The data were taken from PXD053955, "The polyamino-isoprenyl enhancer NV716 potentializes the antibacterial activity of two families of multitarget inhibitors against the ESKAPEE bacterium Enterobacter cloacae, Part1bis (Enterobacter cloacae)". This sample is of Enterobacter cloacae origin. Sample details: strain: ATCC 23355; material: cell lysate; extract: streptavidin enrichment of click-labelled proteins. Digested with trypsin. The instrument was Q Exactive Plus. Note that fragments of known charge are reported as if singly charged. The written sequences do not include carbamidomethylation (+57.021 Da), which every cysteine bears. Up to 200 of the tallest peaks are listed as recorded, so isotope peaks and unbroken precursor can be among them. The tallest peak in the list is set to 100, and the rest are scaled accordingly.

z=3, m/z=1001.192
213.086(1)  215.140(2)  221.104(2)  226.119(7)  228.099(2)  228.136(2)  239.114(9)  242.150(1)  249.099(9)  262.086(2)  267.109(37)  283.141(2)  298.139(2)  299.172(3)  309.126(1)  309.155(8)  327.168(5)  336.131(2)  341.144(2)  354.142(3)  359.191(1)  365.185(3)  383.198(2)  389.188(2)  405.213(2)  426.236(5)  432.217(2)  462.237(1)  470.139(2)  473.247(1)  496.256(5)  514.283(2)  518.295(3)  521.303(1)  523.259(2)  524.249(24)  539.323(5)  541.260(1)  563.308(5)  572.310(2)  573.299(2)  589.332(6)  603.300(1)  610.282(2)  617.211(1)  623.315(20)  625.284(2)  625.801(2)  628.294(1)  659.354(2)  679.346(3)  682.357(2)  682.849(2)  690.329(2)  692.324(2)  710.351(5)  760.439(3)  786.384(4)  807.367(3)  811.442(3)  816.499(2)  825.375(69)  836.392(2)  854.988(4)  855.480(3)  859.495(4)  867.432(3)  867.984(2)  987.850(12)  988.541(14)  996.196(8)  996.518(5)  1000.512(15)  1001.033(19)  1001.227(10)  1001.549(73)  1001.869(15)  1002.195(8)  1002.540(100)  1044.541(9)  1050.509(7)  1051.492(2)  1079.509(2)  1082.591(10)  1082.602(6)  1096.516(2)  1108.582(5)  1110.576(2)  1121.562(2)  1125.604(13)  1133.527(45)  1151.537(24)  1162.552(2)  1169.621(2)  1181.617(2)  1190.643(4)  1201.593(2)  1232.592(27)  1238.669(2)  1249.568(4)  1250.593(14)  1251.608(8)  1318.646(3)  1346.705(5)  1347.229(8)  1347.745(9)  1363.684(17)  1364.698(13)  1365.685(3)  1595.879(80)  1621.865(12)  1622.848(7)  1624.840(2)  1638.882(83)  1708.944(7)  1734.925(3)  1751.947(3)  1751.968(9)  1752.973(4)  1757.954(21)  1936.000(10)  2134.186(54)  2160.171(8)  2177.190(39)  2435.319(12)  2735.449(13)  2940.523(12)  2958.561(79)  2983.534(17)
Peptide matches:
1. HESGIVSDPQTVLPTTTLHEVK[Carbamyl]ALTER (fairly high)
Mods: carbamylation on K22
Theoretical neutral mass: 3000.5516 Da
Bonds covered: 17 of 26
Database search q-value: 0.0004
Taxon: Enterobacter cloacae
Observed mass: 3000.554 Da
Order not shown by the fragments: H1-E2, G4-I5, P9-T11, P14-T17, T25-R27
Peak identities: 405.213 is y3; 518.295 is y4; 589.332 is y5; 760.439 is y6; 859.495 is y7; 988.541 is y8; 1125.604 is y9; 563.308 is y9(2+); 1238.669 is y10; 1638.882 is y14; 1751.968 is y15; 2177.190 is y19; 2735.449 is y25; 267.109 is b2; 354.142 is b3; 524.249 is b5; 623.315 is b6; 710.351 is b7; 825.375 is b8; 1151.537 is b11; 1250.593 is b12; 625.801 is b12(2+); 1363.684 is b13; 682.357 is b13(2+); 1121.562 is b21(2+); 572.310 is y5-NH3; 1108.582 is y9-NH3; 1621.865 is y14-NH3; 811.442 is y14-NH3(2+); 1734.925 is y15-NH3; 867.984 is y15-NH3(2+); 2160.171 is y19-NH3; 1181.617 is y21-NH3(2+); 249.099 is b2-H2O; 336.131 is b3-H2O; 807.367 is b8-H2O; 1133.527 is b11-H2O; 1232.592 is b12-H2O; 239.114 is a2; 213.086 is int DP; 215.140 is int TL; 226.119 is int PQ; 309.155 is int PQT-H2O; 327.168 is int PQT; 341.144 is int DPQ; 426.236 is int PQTV; 539.323 is int PQTVL; 1364.698 is b13+i; 1752.973 is y15+i